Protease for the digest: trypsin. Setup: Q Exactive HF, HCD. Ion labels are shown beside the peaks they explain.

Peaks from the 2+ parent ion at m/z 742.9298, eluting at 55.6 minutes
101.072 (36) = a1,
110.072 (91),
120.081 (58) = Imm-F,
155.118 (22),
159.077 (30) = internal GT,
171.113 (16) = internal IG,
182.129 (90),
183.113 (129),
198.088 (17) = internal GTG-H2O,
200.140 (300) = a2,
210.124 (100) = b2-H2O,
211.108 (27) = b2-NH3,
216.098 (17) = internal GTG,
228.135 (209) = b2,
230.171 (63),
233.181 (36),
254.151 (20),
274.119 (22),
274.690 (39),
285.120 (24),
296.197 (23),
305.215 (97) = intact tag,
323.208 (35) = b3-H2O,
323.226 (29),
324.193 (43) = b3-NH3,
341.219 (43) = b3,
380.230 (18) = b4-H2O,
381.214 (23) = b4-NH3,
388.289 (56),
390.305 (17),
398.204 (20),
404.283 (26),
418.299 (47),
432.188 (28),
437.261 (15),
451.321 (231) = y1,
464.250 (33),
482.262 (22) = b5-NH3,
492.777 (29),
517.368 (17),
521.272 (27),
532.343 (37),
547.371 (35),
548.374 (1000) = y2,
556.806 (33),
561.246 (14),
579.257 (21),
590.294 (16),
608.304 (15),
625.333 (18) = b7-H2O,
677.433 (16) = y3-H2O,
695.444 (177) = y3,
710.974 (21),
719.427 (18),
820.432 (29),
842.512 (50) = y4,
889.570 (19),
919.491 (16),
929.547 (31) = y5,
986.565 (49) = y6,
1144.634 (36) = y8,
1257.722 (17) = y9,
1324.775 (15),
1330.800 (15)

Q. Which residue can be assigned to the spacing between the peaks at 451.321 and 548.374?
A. Gap 97.053: proline (P), residue mass 97.053.

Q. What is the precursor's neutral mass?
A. Evaluating 2 × (m/z − 1.00728) gives 1483.845 Da.

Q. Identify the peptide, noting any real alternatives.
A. QVIGTGSFFPK[TMTpro]
Est. probability: 0.99

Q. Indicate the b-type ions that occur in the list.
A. b2 and b3.

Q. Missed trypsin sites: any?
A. None.

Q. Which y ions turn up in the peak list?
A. y1, y2, y3, y4, y5, y6, y8 and y9.